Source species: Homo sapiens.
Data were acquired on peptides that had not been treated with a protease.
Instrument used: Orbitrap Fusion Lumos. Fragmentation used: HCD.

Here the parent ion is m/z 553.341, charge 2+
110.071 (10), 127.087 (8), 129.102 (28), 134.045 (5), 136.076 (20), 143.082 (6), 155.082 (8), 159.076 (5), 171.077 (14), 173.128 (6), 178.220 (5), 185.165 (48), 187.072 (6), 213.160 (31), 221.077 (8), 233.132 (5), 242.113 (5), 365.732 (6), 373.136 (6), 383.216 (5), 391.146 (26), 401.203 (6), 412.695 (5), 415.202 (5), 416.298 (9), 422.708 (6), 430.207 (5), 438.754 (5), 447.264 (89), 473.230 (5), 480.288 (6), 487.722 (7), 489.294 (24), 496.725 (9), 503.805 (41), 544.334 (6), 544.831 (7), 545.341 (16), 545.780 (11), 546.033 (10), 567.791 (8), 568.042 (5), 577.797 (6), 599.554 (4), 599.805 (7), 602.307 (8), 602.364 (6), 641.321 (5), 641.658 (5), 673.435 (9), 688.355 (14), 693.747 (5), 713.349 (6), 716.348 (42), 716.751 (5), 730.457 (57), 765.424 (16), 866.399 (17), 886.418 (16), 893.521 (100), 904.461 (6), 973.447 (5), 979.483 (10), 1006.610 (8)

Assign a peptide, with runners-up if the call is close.
VLYGKELRK
Match probability: 99%

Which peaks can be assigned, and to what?
- y1-H2O, 129.102
- imm Y, 136.076
- a2, 185.165
- b2, 213.160
- y6 2+, 365.732
- y3, 416.298
- y7-NH3 2+, 438.754
- y7 2+, 447.264
- b8 2+, 480.288
- y8 2+, 503.805
- p-H2O 2+, 544.334
- p-NH3 2+, 544.831
- y4, 545.341
- y5, 673.435
- y6, 730.457
- y7, 893.521
- y8, 1006.610